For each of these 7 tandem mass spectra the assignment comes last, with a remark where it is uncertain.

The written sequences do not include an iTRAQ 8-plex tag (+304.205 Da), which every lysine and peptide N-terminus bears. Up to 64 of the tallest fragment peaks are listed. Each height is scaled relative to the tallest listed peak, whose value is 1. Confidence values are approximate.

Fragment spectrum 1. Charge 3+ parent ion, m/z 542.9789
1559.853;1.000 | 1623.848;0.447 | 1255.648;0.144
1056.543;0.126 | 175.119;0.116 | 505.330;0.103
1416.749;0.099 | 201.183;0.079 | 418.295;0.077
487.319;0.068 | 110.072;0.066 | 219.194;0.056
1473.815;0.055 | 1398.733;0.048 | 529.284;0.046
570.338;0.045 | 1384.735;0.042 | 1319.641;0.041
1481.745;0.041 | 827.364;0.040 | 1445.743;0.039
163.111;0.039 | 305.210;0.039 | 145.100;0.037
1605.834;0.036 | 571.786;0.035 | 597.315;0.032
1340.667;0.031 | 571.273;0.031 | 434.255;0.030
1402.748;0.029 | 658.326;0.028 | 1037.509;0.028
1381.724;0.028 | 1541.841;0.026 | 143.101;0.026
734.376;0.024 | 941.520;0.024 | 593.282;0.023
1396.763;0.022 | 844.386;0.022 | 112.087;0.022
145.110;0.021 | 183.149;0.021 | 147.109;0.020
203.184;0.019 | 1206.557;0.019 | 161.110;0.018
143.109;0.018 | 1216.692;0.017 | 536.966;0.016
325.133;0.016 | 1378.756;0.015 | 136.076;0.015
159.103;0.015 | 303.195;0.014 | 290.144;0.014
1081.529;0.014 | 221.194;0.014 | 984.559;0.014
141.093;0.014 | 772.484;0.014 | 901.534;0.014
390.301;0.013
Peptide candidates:
1) EYHTEKLV (very low, 35%)
Interpreted peaks:
- 110.072: immonium H
- 305.210: intact tag
- 597.315: b2
- 434.255: b1
- 734.376: b3
- 1396.763: b6
- 1378.756: b6-H2O
- 136.076: immonium Y

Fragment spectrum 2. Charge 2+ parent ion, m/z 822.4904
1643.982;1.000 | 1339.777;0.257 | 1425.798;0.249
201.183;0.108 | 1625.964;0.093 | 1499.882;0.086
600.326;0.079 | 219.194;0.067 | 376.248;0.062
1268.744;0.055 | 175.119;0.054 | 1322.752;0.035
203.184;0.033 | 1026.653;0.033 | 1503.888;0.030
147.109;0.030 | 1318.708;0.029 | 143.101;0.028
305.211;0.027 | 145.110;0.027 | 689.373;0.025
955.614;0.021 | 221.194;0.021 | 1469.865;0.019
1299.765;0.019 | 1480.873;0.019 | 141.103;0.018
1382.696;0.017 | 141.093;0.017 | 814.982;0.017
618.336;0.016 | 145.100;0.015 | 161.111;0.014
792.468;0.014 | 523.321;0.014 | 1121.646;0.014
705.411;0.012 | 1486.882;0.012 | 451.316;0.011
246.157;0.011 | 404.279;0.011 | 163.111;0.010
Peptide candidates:
1) AFKAW[+15.9949]AVAR (low, 40%)
Interpreted peaks:
- 1643.982: precursor
- 376.248: b1
- 1268.744: y8
- 175.119: y1
- 1026.653: b4
- 305.211: intact tag
- 689.373: y6
- 955.614: b3
- 1469.865: b8
- 1299.765: b6
- 618.336: y5
- 523.321: b2
- 246.157: y2

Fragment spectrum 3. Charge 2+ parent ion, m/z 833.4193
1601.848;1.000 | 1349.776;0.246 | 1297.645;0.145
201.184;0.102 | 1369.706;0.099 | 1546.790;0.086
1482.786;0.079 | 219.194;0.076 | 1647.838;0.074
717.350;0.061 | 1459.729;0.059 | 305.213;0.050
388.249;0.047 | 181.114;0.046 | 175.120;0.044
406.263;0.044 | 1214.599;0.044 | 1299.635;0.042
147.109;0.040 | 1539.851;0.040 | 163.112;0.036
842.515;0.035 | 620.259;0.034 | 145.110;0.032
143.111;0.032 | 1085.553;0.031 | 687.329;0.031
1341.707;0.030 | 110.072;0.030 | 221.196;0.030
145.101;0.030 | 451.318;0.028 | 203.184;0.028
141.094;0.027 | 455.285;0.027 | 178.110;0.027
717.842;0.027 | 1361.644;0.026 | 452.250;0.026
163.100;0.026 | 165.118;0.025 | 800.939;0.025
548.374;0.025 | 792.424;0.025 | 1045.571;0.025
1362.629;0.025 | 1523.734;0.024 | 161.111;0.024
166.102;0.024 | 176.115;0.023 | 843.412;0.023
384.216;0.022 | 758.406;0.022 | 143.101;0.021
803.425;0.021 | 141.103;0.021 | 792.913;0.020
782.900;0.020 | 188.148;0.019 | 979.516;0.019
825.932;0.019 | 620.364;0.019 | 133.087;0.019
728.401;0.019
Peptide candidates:
1) M[+15.9949]ELERPGGNEIT (low, 60%)
Interpreted peaks:
- 1369.706: b10-CH4SO
- 1546.790: b11
- 1482.786: b11-CH4SO
- 717.350: b10++
- 305.213: intact tag
- 1214.599: y11
- 1085.553: y10
- 687.329: y7
- 452.250: b1
- 979.516: b5

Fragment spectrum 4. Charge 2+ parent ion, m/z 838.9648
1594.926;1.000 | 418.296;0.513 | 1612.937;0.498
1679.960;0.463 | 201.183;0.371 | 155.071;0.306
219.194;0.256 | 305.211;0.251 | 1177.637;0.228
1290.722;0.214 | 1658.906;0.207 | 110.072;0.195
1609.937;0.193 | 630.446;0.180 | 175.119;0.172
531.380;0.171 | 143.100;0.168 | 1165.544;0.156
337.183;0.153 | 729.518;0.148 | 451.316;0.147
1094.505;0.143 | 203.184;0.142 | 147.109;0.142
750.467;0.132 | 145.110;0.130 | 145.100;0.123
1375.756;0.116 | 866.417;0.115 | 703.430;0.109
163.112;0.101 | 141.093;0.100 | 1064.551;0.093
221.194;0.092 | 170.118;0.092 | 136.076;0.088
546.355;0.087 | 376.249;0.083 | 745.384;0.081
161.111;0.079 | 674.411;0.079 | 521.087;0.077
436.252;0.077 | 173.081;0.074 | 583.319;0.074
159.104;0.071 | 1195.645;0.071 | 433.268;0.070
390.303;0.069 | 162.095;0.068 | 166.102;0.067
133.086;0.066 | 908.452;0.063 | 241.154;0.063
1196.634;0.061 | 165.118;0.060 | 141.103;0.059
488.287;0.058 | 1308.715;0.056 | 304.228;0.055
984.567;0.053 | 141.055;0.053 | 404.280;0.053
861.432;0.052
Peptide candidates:
1) IGLDLP[+15.9949]ALNM[+15.9949]QR (very low, 35%)
Interpreted peaks:
- 418.296: b1
- 305.211: intact tag
- 175.119: y1
- 703.430: b4
- 1195.645: y11-CH4SO
- 390.303: a1
- 861.432: y7

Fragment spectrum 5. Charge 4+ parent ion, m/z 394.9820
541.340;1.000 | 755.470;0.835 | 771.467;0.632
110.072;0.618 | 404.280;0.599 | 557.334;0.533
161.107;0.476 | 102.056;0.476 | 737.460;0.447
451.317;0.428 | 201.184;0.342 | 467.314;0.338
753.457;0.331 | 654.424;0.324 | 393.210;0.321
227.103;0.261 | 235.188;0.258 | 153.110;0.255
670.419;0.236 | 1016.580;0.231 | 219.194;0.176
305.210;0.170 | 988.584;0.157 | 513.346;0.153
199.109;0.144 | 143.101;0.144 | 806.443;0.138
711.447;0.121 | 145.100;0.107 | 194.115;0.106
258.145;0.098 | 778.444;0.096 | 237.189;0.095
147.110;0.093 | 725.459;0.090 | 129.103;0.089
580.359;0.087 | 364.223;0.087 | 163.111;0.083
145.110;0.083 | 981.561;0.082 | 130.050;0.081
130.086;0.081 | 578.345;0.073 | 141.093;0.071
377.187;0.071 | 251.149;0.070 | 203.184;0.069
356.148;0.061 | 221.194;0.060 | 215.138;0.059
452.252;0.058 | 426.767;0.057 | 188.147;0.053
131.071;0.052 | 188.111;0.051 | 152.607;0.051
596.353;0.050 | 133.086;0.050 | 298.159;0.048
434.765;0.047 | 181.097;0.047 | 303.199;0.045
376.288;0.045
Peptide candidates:
1) VH[+15.9949]LTPEEK (low, 60%)
2) VHLTP[+15.9949]EEK (very low, 5%)
Localization is not certain.
Interpreted peaks for the leading candidate:
- 771.467: b4
- 110.072: immonium H
- 404.280: b1
- 557.334: b2
- 102.056: immonium E
- 451.317: y1
- 753.457: b4-H2O
- 670.419: b3
- 305.210: intact tag
- 580.359: y2
- 356.148: internal PEE
- 434.765: b5++
- 376.288: a1

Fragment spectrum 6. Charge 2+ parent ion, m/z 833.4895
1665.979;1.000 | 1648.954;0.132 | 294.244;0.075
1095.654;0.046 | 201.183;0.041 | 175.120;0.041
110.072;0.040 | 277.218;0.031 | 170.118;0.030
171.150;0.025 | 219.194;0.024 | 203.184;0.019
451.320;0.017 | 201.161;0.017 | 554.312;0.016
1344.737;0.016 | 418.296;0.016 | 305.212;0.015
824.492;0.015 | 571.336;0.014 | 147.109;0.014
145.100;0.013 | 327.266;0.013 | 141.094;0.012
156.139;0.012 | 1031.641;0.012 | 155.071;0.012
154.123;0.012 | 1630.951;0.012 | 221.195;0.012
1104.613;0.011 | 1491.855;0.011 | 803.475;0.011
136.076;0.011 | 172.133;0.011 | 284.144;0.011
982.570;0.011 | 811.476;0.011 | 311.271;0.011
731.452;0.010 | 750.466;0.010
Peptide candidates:
1) TRVSSFLPWIR (moderate, 65%)
Interpreted peaks:
- 1665.979: precursor
- 1095.654: b7
- 175.120: y1
- 554.312: y4-NH3
- 305.212: intact tag
- 824.492: precursor-H2O++
- 571.336: y4
- 1104.613: y9
- 1491.855: b10
- 982.570: b6

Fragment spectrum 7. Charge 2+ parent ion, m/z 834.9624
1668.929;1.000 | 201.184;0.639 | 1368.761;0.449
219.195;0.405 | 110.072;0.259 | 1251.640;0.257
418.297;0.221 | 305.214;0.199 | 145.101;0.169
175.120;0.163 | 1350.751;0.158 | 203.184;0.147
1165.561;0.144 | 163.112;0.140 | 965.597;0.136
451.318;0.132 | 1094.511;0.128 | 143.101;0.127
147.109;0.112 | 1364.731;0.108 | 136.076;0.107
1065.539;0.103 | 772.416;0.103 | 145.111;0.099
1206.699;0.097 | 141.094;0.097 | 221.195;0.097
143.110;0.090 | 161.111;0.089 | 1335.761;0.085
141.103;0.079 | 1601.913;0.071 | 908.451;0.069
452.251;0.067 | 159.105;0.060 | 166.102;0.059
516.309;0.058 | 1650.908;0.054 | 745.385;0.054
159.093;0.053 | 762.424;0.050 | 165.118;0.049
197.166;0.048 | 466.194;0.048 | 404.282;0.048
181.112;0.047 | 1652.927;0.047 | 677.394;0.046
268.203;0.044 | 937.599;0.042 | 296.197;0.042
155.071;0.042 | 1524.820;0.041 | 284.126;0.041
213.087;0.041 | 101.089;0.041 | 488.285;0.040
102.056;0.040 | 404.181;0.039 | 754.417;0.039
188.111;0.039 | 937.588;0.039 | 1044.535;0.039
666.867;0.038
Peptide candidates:
1) ISVSSEQLAQFR (low, 45%)
Interpreted peaks:
- 1668.929: precursor
- 1251.640: y11
- 418.297: b1
- 305.214: intact tag
- 175.120: y1
- 1065.539: y9
- 762.424: y6
- 102.056: immonium E

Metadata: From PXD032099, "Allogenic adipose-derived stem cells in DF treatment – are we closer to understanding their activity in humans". Sampled organism(s): Homo sapiens. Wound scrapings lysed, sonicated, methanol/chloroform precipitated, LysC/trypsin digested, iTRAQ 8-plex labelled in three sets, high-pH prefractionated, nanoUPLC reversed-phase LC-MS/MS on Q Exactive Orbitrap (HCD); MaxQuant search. The peptides result from digestion with trypsin. Mass spectrometer used: Q Exactive. These are deconvoluted peaks, so an ion of higher charge, the precursor included, can appear at its 1+ m/z.